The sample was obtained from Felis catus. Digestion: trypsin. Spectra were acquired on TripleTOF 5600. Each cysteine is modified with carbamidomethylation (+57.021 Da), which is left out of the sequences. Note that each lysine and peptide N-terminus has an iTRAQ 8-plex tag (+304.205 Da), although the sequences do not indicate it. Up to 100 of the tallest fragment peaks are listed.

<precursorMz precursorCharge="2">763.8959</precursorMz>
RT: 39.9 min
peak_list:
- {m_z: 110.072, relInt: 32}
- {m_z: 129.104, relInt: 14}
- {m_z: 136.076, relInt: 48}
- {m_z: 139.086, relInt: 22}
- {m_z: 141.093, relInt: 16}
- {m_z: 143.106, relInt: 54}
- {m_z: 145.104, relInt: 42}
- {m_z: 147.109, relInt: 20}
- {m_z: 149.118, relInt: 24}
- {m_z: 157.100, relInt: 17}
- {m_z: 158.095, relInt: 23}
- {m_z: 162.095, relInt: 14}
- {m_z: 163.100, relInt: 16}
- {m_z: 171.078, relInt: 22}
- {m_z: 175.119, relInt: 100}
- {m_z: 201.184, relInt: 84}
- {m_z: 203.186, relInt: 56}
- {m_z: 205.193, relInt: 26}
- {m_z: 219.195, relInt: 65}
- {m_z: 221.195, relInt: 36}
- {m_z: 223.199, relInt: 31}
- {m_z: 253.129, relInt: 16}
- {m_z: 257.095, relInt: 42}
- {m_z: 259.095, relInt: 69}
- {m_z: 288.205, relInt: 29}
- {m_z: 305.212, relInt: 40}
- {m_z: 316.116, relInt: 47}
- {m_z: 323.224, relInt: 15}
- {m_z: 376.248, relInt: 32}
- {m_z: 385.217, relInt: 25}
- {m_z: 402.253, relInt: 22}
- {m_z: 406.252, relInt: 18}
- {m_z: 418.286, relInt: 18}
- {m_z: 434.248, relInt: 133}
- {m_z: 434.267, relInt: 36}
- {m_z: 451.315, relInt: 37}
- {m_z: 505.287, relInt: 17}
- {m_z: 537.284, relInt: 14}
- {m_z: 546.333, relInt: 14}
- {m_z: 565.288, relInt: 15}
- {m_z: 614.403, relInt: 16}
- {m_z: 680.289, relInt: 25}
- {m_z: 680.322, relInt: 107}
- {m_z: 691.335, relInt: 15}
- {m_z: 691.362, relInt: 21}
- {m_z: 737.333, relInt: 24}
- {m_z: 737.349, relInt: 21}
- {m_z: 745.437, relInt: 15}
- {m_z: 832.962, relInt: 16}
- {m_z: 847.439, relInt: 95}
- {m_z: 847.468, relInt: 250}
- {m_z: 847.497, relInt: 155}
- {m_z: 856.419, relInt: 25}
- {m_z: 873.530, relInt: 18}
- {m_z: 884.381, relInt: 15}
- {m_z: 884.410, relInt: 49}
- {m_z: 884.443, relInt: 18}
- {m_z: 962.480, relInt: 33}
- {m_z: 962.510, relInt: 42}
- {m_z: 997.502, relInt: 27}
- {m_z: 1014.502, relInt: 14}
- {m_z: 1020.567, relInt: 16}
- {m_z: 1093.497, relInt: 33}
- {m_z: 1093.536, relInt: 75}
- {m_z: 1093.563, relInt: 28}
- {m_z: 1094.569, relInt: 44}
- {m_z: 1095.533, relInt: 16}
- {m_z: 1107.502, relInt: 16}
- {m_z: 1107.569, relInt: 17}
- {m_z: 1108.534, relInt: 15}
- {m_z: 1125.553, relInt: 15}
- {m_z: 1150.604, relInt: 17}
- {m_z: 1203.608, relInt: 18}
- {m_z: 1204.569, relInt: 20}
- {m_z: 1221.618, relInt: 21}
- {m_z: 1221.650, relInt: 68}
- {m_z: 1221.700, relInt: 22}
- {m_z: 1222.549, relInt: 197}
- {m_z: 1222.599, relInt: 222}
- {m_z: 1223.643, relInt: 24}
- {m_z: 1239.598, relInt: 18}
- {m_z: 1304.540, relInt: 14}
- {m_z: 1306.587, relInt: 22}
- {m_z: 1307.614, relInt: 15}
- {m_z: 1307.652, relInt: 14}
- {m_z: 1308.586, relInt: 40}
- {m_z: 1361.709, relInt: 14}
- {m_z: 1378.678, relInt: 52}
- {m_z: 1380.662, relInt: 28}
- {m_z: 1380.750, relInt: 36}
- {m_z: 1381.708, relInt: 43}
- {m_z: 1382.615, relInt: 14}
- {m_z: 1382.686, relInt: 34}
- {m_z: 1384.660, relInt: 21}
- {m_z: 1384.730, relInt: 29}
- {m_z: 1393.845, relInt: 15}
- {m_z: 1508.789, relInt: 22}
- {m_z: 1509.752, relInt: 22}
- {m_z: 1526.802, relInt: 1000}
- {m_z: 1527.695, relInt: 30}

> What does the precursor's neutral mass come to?
1525.777 Da, found by subtracting 1.00728 from the m/z and multiplying the difference by 2.

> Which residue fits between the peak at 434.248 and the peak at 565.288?
With a residue mass of 131.040, methionine (M) matches the gap of 131.040.

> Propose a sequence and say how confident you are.
EMDGFLQNLR
How sure: confident

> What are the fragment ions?
y1-NH3 158.095, y1 175.119, y2 288.205, intact tag 305.212, y3-NH3 385.217, y3 402.253, b1 434.248, b2 565.288, b3 680.322, b4 737.349, y7 847.468, a5 856.419, b5 884.410, y8 962.510, b6 997.502, y9 1093.536, b7-NH3 1108.534, b7 1125.553, b8-NH3 1222.549, b8 1239.598, parent 1526.802

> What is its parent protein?
Phosphomannomutase (PMM2, A0ABI7WPV6), residues 27 to 36.

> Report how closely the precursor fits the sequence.
The m/z calculates to 763.9006, so the error is -6.1 ppm.